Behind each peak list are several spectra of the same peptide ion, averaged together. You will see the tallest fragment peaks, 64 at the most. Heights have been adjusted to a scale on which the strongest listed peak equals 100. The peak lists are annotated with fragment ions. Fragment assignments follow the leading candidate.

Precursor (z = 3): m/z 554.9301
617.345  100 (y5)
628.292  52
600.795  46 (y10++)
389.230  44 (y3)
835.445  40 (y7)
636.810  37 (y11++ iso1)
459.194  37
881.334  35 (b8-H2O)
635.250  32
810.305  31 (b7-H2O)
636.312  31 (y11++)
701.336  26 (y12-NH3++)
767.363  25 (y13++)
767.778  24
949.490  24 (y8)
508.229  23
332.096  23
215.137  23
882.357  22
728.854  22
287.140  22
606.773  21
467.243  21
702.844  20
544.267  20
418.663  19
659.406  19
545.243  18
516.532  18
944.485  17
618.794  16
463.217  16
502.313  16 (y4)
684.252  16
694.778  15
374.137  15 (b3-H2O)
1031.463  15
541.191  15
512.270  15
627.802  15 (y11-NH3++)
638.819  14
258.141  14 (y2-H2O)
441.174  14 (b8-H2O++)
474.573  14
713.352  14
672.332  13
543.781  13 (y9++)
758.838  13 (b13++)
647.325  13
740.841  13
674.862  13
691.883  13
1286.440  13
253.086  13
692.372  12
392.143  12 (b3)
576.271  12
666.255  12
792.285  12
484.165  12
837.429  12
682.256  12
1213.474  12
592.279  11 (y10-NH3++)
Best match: EDFANHNAFDLLEK - 99%
Modifications: none | Elemental formula: C74H107N19O25 | Calculated mass: 1661.7686 Da | Matched intensity: 42% | Taxon: Zea mays | Order not fixed by the main ion series: D2-F3, A8-F9, L12-E13

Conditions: Organism of origin: Zea mays. Fragmented by CID.